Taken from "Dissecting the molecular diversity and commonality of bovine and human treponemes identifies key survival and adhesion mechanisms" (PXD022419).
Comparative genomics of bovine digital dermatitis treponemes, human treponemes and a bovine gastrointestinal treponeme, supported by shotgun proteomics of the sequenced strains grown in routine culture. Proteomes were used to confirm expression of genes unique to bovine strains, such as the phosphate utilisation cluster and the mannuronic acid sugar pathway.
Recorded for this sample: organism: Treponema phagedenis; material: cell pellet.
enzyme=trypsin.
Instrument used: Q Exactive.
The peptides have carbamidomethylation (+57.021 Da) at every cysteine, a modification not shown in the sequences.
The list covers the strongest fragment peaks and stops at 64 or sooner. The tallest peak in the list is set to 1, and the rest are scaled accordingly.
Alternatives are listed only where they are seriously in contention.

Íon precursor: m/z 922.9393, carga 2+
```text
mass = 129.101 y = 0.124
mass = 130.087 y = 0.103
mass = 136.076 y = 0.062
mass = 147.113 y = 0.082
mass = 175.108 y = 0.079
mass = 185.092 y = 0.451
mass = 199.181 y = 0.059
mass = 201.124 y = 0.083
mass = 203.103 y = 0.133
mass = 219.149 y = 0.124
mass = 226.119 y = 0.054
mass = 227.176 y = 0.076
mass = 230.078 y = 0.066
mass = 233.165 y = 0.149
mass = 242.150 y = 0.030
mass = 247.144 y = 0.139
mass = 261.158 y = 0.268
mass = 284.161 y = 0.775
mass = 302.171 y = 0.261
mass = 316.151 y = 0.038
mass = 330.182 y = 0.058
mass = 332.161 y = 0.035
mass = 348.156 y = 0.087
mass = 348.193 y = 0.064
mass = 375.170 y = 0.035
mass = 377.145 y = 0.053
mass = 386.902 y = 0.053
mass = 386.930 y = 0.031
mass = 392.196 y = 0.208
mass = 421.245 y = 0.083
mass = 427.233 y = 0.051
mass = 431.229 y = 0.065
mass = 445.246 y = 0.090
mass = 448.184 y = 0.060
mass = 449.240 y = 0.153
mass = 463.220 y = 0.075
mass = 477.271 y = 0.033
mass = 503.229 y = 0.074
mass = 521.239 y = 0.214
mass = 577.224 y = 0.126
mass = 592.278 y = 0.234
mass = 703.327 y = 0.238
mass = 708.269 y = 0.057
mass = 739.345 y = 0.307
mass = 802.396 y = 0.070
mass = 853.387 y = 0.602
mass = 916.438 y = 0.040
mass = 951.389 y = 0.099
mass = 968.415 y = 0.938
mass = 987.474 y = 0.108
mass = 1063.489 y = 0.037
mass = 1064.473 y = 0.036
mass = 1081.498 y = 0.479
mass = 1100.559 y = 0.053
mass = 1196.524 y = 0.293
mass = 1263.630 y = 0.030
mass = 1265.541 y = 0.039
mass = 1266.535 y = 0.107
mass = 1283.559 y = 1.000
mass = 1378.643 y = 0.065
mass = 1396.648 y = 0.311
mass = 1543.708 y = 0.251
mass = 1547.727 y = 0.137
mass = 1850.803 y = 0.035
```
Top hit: TTVFLSDIN[Deamidated]NFAEMNK
Estimated confidence: highly likely, 95%
Chemical formula: C81H125N19O28S
Calculated monoisotopic mass: 1843.8662 Da
Bond coverage: 14 of 15
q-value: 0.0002
Protein: Ketoacid-binding protein (yjgF, A0A0B7GPA7)
Observed mass: 1843.864 Da
Order taken from the database: none
Fragment matches: 129.101 is y1-H2O+, 130.087 is y1-NH3+, 147.113 is y1+, 175.108 is a2+, 185.092 is b2-H2O+, 201.124 is int(TV), 203.103 is b2+, 219.149 is int(VF-CO), 230.078 is int(N[Deamidated]N), 247.144 is int(VF), 261.158 is y2+, 284.161 is b3-H2O+, 302.171 is b3+, 316.151 is int(LSD), 330.182 is int(TVF-H2O), 348.156 is int(FAE), 348.193 is int(TVF), 375.170 is y3-NH3+, 377.145 is int(N[Deamidated]NF), 392.196 is y3+, 421.245 is a4+, 431.229 is b4-H2O+, 448.184 is int(N[Deamidated]NFA), 449.240 is b4+, 463.220 is int(FLSD), 503.229 is y4-H2O+, 521.239 is y4+, 592.278 is y5+, 739.345 is y6+, 853.387 is y7+, 951.389 is y8-NH3+, 968.415 is y8+, 1063.489 is y9-H2O+, 1064.473 is y9-NH3+, 1081.498 is y9+, 1196.524 is y10+, 1265.541 is y11-H2O+, 1266.535 is y11-NH3+, 1283.559 is y11+, 1378.643 is y12-H2O+, 1396.648 is y12+, 1543.708 is y13+